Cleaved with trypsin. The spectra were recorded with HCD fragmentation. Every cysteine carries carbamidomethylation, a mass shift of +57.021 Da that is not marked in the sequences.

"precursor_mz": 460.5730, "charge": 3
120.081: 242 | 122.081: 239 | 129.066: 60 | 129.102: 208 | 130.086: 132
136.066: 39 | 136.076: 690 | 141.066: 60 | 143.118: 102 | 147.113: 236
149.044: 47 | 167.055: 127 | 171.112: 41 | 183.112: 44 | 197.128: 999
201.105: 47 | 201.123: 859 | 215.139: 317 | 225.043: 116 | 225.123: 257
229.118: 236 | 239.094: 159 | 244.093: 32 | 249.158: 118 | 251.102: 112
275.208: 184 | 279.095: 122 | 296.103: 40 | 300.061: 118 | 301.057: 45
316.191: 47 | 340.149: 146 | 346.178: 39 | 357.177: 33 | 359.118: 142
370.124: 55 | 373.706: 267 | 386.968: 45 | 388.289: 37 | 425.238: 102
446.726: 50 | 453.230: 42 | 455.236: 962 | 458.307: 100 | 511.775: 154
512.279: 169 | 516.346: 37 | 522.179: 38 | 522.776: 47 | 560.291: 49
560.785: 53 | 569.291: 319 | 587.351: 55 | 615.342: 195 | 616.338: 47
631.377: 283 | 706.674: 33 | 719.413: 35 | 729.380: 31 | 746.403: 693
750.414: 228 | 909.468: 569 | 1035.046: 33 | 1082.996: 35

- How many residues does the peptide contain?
  Number of residues: 11.

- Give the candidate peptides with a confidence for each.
  ELDLYDN[+0.9840]QIKK (85%); else ELDLYDNQ[+0.9840]IKK (10%)

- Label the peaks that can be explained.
  455.236 is y7++ | 201.123 is internal LD-CO | 746.403 is y6 | 136.076 is imm. Y | 909.468 is y7 | 569.291 is y9++ | 215.139 is a2 | 631.377 is y5 | 373.706 is y6++ | 225.123 is b2-H2O | 147.113 is y1 | 229.118 is internal LD | 129.102 is y1-H2O | 275.208 is y2 | 512.279 is y8++ isotope | 511.775 is y8++ | 340.149 is b3-H2O | 359.118 is internal DN[+0.9840]Q | 130.086 is y1-NH3 | 279.095 is internal YD | 251.102 is internal YD-CO | 560.785 is y9-NH3++ | 446.726 is y7-NH3++ | 560.291 is y9-H2O++ | 316.191 is y5++ | 453.230 is b4-H2O | 522.179 is internal YDN[+0.9840]Q | 388.289 is y3 | 516.346 is y4 | 357.177 is internal N[+0.9840]QI | 244.093 is internal N[+0.9840]Q | 729.380 is y6-NH3

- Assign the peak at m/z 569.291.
  m/z 569.291 represents y9++, namely the last 9 residues (DLYDNQIKK), charge 2+.

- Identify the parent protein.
  Protein phosphatase 1 regulatory subunit 7 (PPP1R7, Q15435), residues 124 to 134.